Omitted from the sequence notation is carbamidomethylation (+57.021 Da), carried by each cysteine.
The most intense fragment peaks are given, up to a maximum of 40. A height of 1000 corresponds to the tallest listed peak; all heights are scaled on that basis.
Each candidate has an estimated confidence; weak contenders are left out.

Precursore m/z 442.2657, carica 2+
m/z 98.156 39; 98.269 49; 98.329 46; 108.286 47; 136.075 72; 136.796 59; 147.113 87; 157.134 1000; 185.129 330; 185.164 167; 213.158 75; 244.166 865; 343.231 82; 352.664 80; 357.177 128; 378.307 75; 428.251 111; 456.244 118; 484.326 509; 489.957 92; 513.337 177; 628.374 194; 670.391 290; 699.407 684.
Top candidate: ALADLGVPK, probability 99%
Chemical formula: C40H70N10O12 | Calculated monoisotopic mass: 882.5175 Da | Mass error: -0.7 ppm | Taxon: Ferrimicrobium acidiphilum | Measured neutral mass: 882.517 Da
Interpreted peaks: 147.113 is y(1); 244.166 is y(2); 343.231 is y(3); 513.337 is y(5); 628.374 is y(6); 699.407 is y(7); 185.129 is b(2); 157.134 is a(2); 357.177 is int. ADLG

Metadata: Organism of origin: Ferrimicrobium acidiphilum DSM 19497. Sample details: strain: DSM 19497; material: cells. The protease here was trypsin. For these measurements the instrument was Orbitrap Fusion and fragmentation was done by HCD.